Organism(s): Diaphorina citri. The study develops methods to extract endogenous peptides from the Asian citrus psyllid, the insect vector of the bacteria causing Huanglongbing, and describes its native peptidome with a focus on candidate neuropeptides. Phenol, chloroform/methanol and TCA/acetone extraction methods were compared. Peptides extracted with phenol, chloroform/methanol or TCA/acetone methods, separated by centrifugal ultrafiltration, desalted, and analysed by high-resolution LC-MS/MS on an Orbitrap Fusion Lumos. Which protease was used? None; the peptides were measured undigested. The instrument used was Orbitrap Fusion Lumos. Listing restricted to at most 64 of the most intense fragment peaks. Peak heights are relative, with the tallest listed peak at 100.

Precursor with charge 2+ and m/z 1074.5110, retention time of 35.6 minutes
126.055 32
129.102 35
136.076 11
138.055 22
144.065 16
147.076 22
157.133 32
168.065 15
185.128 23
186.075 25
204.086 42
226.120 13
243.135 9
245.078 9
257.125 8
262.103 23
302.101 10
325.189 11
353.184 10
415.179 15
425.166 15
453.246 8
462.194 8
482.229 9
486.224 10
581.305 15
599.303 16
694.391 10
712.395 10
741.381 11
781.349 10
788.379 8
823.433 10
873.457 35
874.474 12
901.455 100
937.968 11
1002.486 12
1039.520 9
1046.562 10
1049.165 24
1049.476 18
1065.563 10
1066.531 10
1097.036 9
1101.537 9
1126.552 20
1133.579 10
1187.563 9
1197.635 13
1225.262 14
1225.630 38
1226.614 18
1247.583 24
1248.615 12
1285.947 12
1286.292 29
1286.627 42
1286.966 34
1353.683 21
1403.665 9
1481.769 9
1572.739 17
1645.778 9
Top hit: LERMSNGLPQVQQIEYDQ
Estimated confidence: 0.90
Chemical formula: C91H146N26O32S | Theoretical neutral mass: 2147.0317 Da | Precursor mass error: -11.3 ppm | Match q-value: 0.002 | Source protein: Allergen Cr-PI (LOC103514781, A0A1S4EI64) | Residues: 389-406 | Residues whose order the peaks leave open: L1-E2, R3-G7, P9-Q10, I14-E15
Ion assignments: b8 = 901.455, b11 = 1225.630, a8 = 873.457, y10 = 1247.583, y2 = 262.103, y1 = 147.076, b12 = 1353.683, b10 = 1126.552, b5-H2O = 599.303, internal PQVQQ = 581.305, y3 = 425.166, a11 = 1197.635, b13^2+ = 741.381, imm Y = 136.076, internal PQV = 325.189, internal PQVQQI = 694.391, y2-NH3 = 245.078, b2 = 243.135, b13 = 1481.769, internal PQVQ = 453.246, b7 = 788.379